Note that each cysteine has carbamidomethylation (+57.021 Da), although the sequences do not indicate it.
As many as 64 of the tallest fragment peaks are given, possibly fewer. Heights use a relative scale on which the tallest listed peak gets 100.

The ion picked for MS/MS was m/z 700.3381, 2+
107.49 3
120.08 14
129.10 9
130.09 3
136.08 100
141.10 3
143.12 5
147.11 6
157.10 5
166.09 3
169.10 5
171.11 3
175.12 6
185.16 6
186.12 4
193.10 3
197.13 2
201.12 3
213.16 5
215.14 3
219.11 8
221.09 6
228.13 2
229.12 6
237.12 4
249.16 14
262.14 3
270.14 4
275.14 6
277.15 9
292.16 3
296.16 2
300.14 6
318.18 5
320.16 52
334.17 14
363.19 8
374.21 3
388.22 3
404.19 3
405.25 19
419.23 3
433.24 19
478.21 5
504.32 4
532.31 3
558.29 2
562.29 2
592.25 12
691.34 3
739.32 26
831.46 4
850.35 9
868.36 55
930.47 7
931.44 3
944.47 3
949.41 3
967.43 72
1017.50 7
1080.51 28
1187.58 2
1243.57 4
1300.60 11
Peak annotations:
120.08,Imm-F
129.10,a2
130.09,y1-17
136.08,Imm-Y
147.11,y1
157.10,b2
185.16,int LV-28
193.10,int GY-28
201.12,int VE-28
213.16,int LV
221.09,int GY
229.12,int VE
249.16,int YL-28
262.14,y2
277.15,int YL
292.16,a3
320.16,b3
334.17,int GYL
363.19,y3
405.25,a4
433.24,b4
478.21,y4
504.32,a5
532.31,b5
592.25,y5
739.32,y6
850.35,y7-18
868.36,y7
967.43,y8
1080.51,y9
1243.57,y10
1300.60,y11
Suggested sequence: VGYLVEFNDTDK
Conf.: 0.99
Runners-up: none close
PTMs: none
Monoisotopic mass: 1398.6667 Da
Error: -3.6 ppm
Explained intensity: 81%
Cleavages seen: 11 of 11
Measured neutral mass: 1398.662 Da
Residues the ladder does not order: none

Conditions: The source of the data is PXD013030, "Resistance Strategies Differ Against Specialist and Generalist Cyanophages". Recorded for this sample: organism: Synechococcus; treatment: cyanophage infection. Digestion was done with trypsin. Spectra from Q Exactive, fragmentation method HCD.